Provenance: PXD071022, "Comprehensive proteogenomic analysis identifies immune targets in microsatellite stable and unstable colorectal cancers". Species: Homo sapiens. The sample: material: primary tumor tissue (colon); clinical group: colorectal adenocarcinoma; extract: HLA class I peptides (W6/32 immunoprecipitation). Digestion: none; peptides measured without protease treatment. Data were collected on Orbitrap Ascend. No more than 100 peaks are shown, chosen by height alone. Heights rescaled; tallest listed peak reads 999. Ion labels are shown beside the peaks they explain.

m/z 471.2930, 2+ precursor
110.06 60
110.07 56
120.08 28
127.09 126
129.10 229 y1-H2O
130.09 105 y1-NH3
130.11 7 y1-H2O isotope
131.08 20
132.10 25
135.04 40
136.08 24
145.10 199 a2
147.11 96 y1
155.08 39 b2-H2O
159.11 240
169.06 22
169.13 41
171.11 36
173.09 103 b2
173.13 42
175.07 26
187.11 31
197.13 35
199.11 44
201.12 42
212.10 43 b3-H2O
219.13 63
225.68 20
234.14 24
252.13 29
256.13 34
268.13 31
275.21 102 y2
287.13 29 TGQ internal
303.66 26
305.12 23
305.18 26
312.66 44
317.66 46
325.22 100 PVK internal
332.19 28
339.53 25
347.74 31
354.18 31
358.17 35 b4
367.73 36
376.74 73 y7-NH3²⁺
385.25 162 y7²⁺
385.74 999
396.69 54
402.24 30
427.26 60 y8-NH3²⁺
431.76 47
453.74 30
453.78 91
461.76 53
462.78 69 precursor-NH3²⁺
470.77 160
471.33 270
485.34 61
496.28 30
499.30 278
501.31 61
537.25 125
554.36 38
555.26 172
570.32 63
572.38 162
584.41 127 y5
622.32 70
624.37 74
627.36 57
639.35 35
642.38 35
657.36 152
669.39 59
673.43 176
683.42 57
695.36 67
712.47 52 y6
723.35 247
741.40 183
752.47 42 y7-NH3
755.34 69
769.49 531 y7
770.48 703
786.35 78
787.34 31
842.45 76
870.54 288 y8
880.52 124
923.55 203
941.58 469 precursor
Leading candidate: ATGQLPVKK
Estimated probability: 99%
Precursor mass error: +0.9 ppm; Bond coverage: 6 of 8; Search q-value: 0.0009; Protein match: Elongation factor G, mitochondrial (GFM1, Q96RP9); Location: 738-746; Protein's organism: Homo sapiens
Probably mixed in: ATPTSPIKK, 2+, precursor 471.78. Ions: y4 (485.34) | y5 (572.38) | y6 (673.43) | y7 (770.48)